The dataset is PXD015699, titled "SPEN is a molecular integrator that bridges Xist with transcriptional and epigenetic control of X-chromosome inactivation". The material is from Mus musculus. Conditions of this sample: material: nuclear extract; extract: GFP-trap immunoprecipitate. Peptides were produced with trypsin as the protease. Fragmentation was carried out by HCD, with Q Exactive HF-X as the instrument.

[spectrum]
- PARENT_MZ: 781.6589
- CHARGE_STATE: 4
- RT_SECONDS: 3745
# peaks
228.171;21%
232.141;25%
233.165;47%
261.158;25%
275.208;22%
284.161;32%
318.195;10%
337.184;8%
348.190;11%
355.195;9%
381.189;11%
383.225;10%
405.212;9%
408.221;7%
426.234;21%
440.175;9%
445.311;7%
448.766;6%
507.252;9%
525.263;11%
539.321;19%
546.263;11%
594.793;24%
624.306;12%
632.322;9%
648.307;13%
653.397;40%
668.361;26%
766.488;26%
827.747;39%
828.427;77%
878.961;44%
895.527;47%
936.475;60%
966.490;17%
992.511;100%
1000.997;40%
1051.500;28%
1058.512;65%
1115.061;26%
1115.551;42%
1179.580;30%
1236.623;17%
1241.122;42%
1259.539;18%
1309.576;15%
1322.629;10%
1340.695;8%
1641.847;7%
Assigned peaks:
ion	m/z
y2	275.208
y4	445.311
y15++	828.427
y16++	878.961
y17++	936.475
y18++	1000.997
y19++	1058.512
y20++	1115.061
y21++	1179.580
b2	228.171
b7	653.397
b8	766.488
b9	895.527
b7-H2O++	318.195
internal PGVT	355.195
internal PGVTA	426.234
internal PGVTAI	539.321
Suggested sequence: KVPGVTAIELDEDTGTFRIYGESAEAVKK [strong, 90%]
Formula: C138H223N35O47
Calculated mass: 3122.6136 Da
Error: -2.3 ppm
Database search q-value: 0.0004
Taxon: Mus musculus
Residues whose order the peaks leave open: K1-V2, P3-A7, G15-E25, A26-V27